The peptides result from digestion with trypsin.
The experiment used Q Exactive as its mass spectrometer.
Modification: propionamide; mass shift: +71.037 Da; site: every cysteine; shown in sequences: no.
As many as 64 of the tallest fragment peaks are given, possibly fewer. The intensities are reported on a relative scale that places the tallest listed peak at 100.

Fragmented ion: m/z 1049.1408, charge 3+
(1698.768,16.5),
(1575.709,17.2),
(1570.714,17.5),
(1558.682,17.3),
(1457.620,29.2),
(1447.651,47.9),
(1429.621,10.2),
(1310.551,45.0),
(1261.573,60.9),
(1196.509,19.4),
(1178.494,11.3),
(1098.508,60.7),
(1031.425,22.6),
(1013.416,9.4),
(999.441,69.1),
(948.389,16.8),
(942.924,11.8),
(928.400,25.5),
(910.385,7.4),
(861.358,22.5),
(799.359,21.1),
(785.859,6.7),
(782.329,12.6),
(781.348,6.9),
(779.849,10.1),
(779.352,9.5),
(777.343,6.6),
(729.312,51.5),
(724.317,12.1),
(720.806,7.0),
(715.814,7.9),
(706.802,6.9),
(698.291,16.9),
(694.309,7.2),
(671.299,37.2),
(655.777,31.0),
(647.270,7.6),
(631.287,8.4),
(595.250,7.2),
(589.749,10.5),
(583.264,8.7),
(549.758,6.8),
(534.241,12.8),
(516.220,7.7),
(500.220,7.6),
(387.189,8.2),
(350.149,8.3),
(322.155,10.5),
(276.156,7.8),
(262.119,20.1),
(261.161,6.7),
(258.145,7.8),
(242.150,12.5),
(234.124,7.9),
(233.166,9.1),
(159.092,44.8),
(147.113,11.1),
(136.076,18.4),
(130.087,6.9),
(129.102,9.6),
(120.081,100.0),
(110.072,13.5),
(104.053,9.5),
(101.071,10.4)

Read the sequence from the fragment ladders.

A precursor at m/z 1049.1408 with charge 3+ means a neutral mass of 3144.401 Da.

y series from the C-terminal end, starting value H2O + H+ (19.018):
y1 147.113: +128.095 = K
y2 276.156: +129.043 = E
y4 534.241: +258.085 = a mass that would fit E + E
y5 671.299: +137.058 = H
y6 799.359: +128.060 = Q
y7 928.400: +129.041 = E
y8 999.441: +71.041 = A
y9 1098.508: +99.067 = V
y10 1261.573: +163.065 = Y
y11 1447.651: +186.078 = W
y12 1575.709: +128.058 = Q
Taking the last y ion from MH+ leaves 1569.70 = an unassigned stretch

The b ions, taken from the N-terminus, build up from a proton (1.007):
b? 583.264: +582.257 = an unassigned stretch
b? 698.291: +115.027 = D
b? 861.358: +163.067 = Y
b? 948.389: +87.031 = S
b? 1196.509: +248.120 = a mass that would fit F + T
b? 1310.551: +114.042 = N
b? 1457.620: +147.069 = F
b? 1570.714: +113.094 = L/I
b? 1698.768: +128.054 = Q

Reading, N- to C-terminus: <gap 582.257>DYS<gap 248.120>NFLQWYVAEQH<gap 258.085>EK (unresolved stretches are given as masses). Mass does not tell L from I, so L stands for either.

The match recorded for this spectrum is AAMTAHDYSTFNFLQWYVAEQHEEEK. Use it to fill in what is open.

- AAMTAH: calculated 582.258, observed 582.257
- TF: calculated 248.116, observed 248.120
- EE: calculated 258.085, observed 258.085
Peptide mass: 3144.392 Da (calculated).

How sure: secure
Fragment ions:
- 147.11: y1+
- 276.16: y2+
- 534.24: y4+
- 671.30: y5+
- 799.36: y6+
- 928.40: y7+
- 999.44: y8+
- 500.22: y8++
- 1098.51: y9+
- 549.76: y9++
- 1261.57: y10+
- 631.29: y10++
- 1447.65: y11+
- 1575.71: y12+
- 583.26: b6+
- 698.29: b7+
- 861.36: b8+
- 948.39: b9+
- 1196.51: b11+
- 1310.55: b12+
- 655.78: b12++
- 1457.62: b13+
- 729.31: b13++
- 1570.71: b14+
- 785.86: b14++
- 1698.77: b15+
- 942.92: b16++
- 129.10: y1-H2O+
- 130.09: y1-NH3+
- 258.15: y2-H2O+
- 387.19: y3-H2O+
- 781.35: y6-H2O+
- 782.33: y6-NH3+
- 910.39: y7-H2O+
- 715.81: y11-NH3++
- 1558.68: y12-NH3+
- 779.35: y12-H2O++
- 779.85: y12-NH3++
- 1031.43: b10-H2O+
- 1178.49: b11-H2O+
- 589.75: b11-H2O++
- 647.27: b12-NH3++
- 720.81: b13-NH3++
- 777.34: b14-NH3++
- 1429.62: a13+
- 233.17: FL-CO internal
- 234.12: FN-CO internal
- 242.15: LQ internal
- 261.16: FL internal
- 262.12: FN internal
- 322.16: WY-CO internal
- 350.15: WY internal
- 101.07: imm Q
- 104.05: imm M
- 110.07: imm H
- 120.08: imm F
- 136.08: imm Y
- 159.09: imm W